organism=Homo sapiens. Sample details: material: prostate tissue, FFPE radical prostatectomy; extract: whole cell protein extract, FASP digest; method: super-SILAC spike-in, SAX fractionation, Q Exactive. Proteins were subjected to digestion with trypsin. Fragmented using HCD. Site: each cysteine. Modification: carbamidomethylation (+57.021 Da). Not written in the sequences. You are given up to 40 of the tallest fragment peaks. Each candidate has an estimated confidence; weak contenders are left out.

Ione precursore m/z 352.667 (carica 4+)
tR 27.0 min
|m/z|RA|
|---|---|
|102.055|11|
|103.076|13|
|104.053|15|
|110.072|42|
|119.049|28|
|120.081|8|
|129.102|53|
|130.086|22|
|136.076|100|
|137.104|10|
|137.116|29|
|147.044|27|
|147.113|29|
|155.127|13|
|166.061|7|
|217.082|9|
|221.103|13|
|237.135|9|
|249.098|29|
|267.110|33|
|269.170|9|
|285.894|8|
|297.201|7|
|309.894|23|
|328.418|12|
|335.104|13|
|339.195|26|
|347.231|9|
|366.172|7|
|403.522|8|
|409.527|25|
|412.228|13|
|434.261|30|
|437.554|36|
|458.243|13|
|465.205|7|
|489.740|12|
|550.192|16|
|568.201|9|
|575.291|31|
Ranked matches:
- YEHAN[Deamidated]DDKSSLK [90%]
Theoretical neutral mass: 1406.6314 Da
Matched intensity: 41%
Bonds covered: 5 of 11
Protein match: Pyridoxal-dependent decarboxylase domain-containing protein 1 (PDXDC1, Q6P996)
Taxon: Homo sapiens
Observed mass: 1406.639 Da
Peak labels: imm E = 102.055, imm H = 110.072, y(1)-H2O = 129.102, y(1)-NH3 = 130.086, imm Y = 136.076, y(1) = 147.113, y(6)^2+ = 339.195, y(3) = 347.231, y(4) = 434.261, y(9)^2+ = 489.740